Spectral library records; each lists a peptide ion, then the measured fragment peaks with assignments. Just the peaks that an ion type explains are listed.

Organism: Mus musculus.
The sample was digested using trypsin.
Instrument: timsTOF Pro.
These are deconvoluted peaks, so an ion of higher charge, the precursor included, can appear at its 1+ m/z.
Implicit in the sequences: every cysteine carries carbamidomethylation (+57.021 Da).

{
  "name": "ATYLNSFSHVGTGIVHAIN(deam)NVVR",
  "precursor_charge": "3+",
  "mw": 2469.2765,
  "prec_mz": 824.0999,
  "MZ": [318.142,336.152,421.243,449.235,487.295,563.279,602.323,715.408,786.446,923.503,1022.571,1120.533,1192.681,1293.724,1350.745,1448.720,1449.814,1586.876,1673.905,1684.844,1755.881,1820.972,1908.009,2005.035,2022.051,2117.109,2135.135,2197.110,2280.173,2298.198,2399.243,2470.285],
  "y": [9,4,2,3,12,4,22,22,27,33,15,5,3,2,13,3,10,12,22,10,7,15,25,10,49,3,30,2,4,32,11,100],
  "label": ["b3-H2O","b3","a4","b4","y4","b5","y5","y6","y7","y8","y9","b10","y11","y12","y13","b14","y14","y15","y16","b16","b17","y17","y18","y19-NH3","y19","y20-H2O","y20","b21","y21-H2O","y21","y22","p"]
}
Reliability: 0.95

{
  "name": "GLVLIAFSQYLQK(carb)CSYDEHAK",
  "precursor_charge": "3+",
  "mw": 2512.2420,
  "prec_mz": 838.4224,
  "MZ": [270.178,355.268,383.263,434.203,468.350,484.249,496.347,526.226,567.385,599.277,762.343,784.340,849.375,1009.404,1162.478,1180.503,1308.563,1584.707,1695.753,1782.784,1799.793,1896.990,1929.840,1946.883,2000.882,2017.908,2113.975,2130.993,2244.081],
  "y": [56,10,52,15,13,20,30,14,17,27,15,10,65,35,11,21,17,15,10,10,18,14,18,34,51,100,24,69,52],
  "label": ["b3","a4","b4","AFSQ internal","a5","y4","b5","FSQY internal","b6","y5","y6","y12-NH3(2+)","y7","y8","y9-H2O","y9","y10","y12","y13-NH3","y14-NH3","y14","b16-H2O","y15-NH3","y15","y16-NH3","y16","y17-NH3","y17","y18"]
}
Reliability: 0.90